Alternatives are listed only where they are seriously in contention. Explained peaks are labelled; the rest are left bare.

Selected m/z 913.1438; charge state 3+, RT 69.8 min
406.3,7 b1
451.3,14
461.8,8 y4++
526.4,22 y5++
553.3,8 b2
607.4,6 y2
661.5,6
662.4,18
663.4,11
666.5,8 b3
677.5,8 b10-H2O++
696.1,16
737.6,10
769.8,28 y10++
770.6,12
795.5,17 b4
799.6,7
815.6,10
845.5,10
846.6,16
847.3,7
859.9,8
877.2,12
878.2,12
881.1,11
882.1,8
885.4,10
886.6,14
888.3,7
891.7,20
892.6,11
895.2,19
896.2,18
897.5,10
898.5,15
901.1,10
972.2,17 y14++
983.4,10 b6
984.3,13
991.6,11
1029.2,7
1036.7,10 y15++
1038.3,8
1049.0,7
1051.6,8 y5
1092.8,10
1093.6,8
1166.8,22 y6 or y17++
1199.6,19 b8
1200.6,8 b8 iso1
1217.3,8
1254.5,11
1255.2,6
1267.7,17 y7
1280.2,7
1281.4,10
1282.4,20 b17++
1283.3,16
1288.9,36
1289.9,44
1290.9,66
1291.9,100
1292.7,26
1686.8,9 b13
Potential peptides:
#1 [TMTpro]-TFLETSTDTAVTN[Deamidated]EWEK[TMTpro]R, high
Calculated mass: 2736.4103 Da
Bond coverage: 11 of 17
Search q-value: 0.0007
Protein match: Band 4.1-like protein 3 (EPB41L3, Q9Y2J2)

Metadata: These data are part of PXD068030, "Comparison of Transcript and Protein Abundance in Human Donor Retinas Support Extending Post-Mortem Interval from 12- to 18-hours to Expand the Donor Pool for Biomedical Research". Species of origin: Homo sapiens. Experimental condition: material: retina (macular punch inferior to fovea); mixed in multiplex: post-mortem interval 12 h and 18 h, 7 donors; fraction: high pH fraction 23% acetonitrile. The proteins underwent trypsin digestion. Mass spectrometer: Orbitrap Eclipse. Fragmentation method: CID. Low-resolution MS/MS; allow 0.5 m/z on fragment masses.